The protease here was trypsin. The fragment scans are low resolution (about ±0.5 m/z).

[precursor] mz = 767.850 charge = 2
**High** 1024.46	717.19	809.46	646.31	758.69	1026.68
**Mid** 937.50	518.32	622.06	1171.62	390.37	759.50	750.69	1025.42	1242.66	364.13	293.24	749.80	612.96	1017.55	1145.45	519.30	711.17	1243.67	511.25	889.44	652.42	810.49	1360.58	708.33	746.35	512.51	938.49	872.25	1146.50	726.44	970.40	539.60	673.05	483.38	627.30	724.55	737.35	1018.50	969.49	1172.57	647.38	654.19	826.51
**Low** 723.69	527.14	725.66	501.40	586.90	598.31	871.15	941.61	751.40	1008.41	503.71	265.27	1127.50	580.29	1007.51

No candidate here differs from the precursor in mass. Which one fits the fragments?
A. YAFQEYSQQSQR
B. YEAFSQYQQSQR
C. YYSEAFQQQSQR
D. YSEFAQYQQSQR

Answer B: YEAFSQYQQSQR.

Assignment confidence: 99%
Labelled peaks:
390.37 → y3
518.32 → y4
646.31 → y5
809.46 → y6
937.50 → y7
1024.46 → y8
1171.62 → y9
1242.66 → y10
622.06 → y10^2+
293.24 → b2
364.13 → b3
511.25 → b4
598.31 → b5
726.44 → b6
889.44 → b7
1017.55 → b8
1145.45 → b9
1360.58 → b11
1007.51 → y8-17
580.29 → b5-18
708.33 → b6-18
1127.50 → b9-18
265.27 → a2
483.38 → a4
758.69 → p-18^2+
519.30 → y4 M+1
647.38 → y5 M+1
810.49 → y6 M+1
938.49 → y7 M+1
1018.50 → b8 M+1
1025.42 → y8 M+1
1146.50 → b9 M+1
1172.57 → y9 M+1
1243.67 → y10 M+1